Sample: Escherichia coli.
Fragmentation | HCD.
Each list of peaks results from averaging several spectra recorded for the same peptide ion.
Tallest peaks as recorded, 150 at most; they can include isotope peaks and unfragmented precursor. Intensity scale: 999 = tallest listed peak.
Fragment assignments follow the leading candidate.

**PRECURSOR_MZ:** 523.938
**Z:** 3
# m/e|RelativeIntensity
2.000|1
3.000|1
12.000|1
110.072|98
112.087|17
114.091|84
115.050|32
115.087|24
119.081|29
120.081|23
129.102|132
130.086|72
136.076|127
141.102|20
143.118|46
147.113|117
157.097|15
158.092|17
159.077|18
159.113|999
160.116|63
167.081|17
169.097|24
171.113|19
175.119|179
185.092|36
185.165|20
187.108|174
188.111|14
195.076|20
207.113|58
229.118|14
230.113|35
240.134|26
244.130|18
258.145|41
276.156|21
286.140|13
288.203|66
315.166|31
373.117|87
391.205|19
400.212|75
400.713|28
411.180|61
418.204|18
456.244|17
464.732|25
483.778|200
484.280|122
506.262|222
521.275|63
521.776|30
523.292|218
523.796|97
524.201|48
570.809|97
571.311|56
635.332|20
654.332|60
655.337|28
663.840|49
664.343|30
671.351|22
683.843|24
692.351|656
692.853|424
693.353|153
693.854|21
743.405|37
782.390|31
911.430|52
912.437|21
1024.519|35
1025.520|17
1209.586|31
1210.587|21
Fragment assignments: 112.087 R-17 immonium; 115.050 int. GG; 129.102 int. VG-28; 157.097 int. VG; 158.092 y1-17; 159.113 a2; 160.116 a2 iso1; 169.097 b2-18; 175.119 y1; 187.108 b2; 188.111 b2 iso1; 229.118 int. EV; 244.130 b3; 286.140 int. GEV; 391.205 y6-18(2+); 400.212 y6(2+); 400.713 y6(2+) iso1; 418.204 y3; 464.732 y7(2+); 521.275 y8(2+); 521.776 y8(2+) iso1; 570.809 y9(2+); 571.311 y9(2+) iso1; 635.332 y10(2+); 654.332 y5-17; 655.337 y5-17 iso1; 663.840 y11(2+); 664.343 y11(2+) iso1; 671.351 y5; 683.843 y12-17(2+); 692.351 y12(2+); 692.853 y12(2+) iso1; 693.353 y12(2+) iso2; 693.854 y12(2+) iso3; 782.390 y6-17; 911.430 y7-17; 912.437 y7-17 iso1; 1024.519 y8-17; 1025.520 y8-17 iso1
Top hit: SVGGEVIEQPRNER - very high, 99%
Modified residues: none
Molecular formula: C64H108N22O24
Cleavages seen: 10 of 13
Protein: Protease HtpX (htpX, P23894)
Location: 61-74
Organism: Escherichia coli
Residues whose order the peaks leave open: S1-V2, P10-R11, N12-E13